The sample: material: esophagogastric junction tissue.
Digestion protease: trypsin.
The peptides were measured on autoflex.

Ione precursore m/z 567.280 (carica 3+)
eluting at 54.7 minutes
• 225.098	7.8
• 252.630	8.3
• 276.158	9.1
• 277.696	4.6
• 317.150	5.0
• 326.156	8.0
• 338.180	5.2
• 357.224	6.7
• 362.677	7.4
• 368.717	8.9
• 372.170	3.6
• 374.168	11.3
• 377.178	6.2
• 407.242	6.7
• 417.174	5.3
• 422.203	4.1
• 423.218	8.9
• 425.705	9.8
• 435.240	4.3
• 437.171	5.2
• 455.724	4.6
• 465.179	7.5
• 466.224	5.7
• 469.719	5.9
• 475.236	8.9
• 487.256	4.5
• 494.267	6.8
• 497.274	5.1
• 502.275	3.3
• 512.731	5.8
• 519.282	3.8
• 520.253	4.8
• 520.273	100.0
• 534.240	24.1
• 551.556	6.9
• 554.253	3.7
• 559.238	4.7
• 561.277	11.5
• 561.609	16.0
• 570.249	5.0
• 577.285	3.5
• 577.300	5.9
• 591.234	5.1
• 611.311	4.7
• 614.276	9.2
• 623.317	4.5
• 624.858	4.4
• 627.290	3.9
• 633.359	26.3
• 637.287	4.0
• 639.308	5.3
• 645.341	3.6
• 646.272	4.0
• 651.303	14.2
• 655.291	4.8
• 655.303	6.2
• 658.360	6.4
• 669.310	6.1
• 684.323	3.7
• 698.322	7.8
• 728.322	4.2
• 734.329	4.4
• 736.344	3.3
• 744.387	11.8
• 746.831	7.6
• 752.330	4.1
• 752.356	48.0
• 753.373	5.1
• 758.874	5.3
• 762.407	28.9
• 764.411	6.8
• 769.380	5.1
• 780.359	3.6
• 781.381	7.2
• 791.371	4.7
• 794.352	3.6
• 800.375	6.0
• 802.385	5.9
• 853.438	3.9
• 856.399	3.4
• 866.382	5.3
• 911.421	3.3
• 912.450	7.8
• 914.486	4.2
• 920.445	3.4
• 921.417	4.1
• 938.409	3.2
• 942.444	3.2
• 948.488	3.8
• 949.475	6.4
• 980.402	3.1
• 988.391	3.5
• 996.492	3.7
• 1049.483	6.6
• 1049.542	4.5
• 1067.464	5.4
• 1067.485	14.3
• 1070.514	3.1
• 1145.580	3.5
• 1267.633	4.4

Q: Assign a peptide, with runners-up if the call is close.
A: PSLHSETWEIPFEK - 99%

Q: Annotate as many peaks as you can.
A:
225.098,internal-HS
252.630,b5-18^2
276.158,y2
317.150,b6-18^2
326.156,b6^2
338.180,internal-SLH
374.168,internal-PFE
407.242,a4
417.174,internal-ETW
423.218,y3
435.240,b4
466.224,y7-17^2
469.719,b8^2
487.256,internal-EIPF
502.275,y4-18
520.273,y4
534.240,b9^2
561.277,p-18^3
561.609,p-17^3
623.317,a6
633.359,y5
639.308,b11^2
651.303,b6
744.387,y6-18
752.356,b7
762.407,y6
948.488,y7
1049.483,b9-18
1049.542,y8
1067.485,b9